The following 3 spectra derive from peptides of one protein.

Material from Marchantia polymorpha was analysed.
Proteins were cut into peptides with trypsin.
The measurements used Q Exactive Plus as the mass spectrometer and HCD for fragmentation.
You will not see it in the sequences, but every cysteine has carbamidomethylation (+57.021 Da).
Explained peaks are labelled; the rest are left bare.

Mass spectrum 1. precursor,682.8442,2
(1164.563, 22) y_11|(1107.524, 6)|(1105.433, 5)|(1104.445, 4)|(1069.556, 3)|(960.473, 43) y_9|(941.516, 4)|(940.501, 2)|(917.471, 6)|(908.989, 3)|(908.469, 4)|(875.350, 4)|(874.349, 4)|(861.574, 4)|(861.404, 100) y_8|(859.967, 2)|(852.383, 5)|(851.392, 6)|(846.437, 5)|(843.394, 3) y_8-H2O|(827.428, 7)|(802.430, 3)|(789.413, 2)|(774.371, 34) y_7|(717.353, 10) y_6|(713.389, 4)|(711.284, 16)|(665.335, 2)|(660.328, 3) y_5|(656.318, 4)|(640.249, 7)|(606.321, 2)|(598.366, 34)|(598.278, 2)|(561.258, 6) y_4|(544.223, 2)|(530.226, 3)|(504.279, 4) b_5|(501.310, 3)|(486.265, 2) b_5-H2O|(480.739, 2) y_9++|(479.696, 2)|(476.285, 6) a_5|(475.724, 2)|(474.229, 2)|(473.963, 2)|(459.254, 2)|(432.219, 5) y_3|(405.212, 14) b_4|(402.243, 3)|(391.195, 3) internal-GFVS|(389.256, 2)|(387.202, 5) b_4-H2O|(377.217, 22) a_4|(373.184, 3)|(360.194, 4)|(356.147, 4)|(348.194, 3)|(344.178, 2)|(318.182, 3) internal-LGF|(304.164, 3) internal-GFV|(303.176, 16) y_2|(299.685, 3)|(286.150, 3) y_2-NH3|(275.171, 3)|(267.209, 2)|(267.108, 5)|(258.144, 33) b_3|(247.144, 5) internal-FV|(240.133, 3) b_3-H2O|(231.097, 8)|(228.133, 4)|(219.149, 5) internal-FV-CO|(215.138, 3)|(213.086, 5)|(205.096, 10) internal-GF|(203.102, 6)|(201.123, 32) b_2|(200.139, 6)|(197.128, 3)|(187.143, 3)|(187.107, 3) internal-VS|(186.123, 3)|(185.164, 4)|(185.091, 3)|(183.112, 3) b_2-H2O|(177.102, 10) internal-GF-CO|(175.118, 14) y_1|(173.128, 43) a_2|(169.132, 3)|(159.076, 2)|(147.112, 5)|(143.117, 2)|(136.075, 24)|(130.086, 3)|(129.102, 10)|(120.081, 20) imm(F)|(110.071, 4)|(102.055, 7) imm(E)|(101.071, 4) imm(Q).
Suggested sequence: SLGFVSGGVEEQR
Confidence: near certain

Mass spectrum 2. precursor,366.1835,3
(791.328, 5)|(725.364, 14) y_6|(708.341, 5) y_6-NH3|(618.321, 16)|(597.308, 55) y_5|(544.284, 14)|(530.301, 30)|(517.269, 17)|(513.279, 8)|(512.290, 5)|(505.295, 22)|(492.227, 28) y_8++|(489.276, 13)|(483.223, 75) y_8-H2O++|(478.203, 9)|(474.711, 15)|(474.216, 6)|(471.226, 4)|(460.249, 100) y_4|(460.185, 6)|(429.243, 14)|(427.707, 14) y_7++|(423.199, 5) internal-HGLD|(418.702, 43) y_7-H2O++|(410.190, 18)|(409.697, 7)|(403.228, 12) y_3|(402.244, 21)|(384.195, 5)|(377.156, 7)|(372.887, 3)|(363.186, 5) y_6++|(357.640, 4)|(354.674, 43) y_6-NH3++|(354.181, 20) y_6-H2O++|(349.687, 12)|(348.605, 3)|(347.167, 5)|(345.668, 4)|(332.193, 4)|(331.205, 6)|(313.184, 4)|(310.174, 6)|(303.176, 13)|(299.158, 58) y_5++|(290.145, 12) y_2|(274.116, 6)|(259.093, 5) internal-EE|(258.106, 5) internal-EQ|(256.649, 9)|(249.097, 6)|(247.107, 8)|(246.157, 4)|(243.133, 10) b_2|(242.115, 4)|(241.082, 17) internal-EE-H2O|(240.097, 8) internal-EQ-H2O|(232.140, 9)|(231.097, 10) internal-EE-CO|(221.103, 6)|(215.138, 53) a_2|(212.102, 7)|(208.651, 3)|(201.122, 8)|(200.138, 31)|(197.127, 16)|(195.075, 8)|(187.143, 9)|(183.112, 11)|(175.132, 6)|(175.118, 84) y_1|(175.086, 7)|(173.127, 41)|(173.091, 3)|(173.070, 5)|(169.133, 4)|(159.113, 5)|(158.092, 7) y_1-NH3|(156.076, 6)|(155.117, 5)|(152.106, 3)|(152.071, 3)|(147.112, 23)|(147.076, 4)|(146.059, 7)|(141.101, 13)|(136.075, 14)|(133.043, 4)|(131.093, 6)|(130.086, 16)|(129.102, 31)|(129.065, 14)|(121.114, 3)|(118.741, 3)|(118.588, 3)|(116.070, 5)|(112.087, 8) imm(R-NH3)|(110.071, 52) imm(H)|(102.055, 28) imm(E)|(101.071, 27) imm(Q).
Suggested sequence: LEEQHGLDR
Confidence: near certain

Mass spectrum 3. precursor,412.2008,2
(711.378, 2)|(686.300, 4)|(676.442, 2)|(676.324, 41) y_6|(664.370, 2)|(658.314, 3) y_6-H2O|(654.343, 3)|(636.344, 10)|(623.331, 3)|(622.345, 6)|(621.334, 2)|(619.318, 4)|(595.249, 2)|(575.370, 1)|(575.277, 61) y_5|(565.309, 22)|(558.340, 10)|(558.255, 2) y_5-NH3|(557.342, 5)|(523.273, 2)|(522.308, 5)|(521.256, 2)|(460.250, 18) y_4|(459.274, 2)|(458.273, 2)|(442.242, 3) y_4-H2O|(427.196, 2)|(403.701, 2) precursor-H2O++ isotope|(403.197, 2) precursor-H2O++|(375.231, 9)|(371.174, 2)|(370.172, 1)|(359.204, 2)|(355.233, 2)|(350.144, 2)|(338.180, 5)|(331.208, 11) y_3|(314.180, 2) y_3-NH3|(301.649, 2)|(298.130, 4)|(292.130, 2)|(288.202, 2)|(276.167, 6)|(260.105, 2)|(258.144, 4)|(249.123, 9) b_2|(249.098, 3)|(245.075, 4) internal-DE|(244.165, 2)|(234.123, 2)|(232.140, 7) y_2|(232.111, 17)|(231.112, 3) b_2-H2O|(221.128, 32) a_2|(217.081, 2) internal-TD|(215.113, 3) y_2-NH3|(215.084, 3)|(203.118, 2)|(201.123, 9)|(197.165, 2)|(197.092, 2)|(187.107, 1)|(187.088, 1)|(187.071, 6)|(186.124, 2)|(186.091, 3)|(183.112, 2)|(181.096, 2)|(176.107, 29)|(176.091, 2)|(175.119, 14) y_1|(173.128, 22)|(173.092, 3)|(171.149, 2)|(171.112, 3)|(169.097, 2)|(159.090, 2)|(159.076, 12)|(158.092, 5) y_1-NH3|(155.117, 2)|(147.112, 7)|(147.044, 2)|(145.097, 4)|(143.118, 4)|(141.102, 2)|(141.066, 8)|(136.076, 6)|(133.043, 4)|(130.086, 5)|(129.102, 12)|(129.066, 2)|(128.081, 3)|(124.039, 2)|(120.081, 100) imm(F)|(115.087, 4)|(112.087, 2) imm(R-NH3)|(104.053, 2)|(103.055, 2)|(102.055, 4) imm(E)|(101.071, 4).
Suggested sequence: FTDEVGR
Confidence: near certain

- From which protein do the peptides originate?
  Pre-mRNA-splicing factor SYF1 (AXG93_2036s1020, A0A176VVV3).

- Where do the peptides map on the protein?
  FTDEVGR (245-251), LEEQHGLDR (638-646), SLGFVSGGVEEQR (829-841).

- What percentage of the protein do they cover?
  The coverage comes to 29 of 920 residues, or 3%.